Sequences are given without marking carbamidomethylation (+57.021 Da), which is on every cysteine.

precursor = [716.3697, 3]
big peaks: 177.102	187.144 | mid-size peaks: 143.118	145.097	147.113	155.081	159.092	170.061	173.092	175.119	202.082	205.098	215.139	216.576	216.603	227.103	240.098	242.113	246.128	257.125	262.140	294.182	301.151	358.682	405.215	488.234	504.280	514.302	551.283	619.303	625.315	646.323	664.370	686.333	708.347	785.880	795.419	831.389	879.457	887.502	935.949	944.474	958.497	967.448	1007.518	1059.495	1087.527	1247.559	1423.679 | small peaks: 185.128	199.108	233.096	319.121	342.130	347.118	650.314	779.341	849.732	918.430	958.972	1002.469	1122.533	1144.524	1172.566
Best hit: TLQQQTFKIDIDPDETVR (0.99)
Modifications: none
Error: -1.6 ppm
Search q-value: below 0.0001
What each peak is: 175.119 y1 | 504.280 y4 | 619.303 y5 | 358.682 y6++ | 831.389 y7 | 944.474 y8 | 1059.495 y9 | 1172.566 y10 | 215.139 b2 | 301.151 y5-H2O++ | 958.497 b8-NH3 | 187.144 a2 | 342.130 PDE internal
Likely interfering peptide: WCEYGLTFTEK [z=2] - 147.113 y1 | 347.118 b2 | 625.315 y5 | 795.419 y7 | 1087.527 y9 | 1247.559 y10

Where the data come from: Source species: Bos taurus. Recorded for this sample: material: anterior pituitary; time: 21 weeks of age. Cleavage enzyme: trypsin. MS2 spectra: HCD, acquired on Q Exactive HF.